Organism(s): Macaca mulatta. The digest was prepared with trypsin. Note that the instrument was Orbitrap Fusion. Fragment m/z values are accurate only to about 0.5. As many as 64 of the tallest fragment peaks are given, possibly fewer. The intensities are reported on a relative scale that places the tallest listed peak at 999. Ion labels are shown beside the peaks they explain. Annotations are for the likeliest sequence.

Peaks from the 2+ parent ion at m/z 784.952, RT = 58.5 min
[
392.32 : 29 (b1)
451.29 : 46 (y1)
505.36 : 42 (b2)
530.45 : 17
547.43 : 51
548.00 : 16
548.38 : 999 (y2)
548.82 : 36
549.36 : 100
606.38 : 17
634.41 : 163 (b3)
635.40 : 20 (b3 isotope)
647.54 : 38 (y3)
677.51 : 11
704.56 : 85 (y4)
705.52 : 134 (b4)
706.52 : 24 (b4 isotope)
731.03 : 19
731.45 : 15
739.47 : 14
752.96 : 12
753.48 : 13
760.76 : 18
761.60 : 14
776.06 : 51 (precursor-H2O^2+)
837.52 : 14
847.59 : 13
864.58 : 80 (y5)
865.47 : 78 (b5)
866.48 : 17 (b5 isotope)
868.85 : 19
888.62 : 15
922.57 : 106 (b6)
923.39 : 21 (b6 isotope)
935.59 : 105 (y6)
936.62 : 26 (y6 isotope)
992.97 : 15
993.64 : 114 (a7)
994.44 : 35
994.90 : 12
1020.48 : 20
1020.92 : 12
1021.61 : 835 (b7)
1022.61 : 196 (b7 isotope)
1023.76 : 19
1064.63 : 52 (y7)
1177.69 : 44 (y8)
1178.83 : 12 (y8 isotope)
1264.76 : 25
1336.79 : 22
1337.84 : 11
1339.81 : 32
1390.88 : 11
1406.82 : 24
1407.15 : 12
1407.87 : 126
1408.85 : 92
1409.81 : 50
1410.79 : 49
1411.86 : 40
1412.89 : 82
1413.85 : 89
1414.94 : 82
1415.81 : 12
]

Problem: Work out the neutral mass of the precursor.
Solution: Computed: 1567.889 Da. Method: (m/z − 1.00728) × 2.

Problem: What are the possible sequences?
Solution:
#1 [TMTpro]-SLEAC[Carbamidomethyl]GVPK[TMTpro] | 99%

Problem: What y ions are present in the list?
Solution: y1, y2, y3, y4, y5, y6, y7 and y8.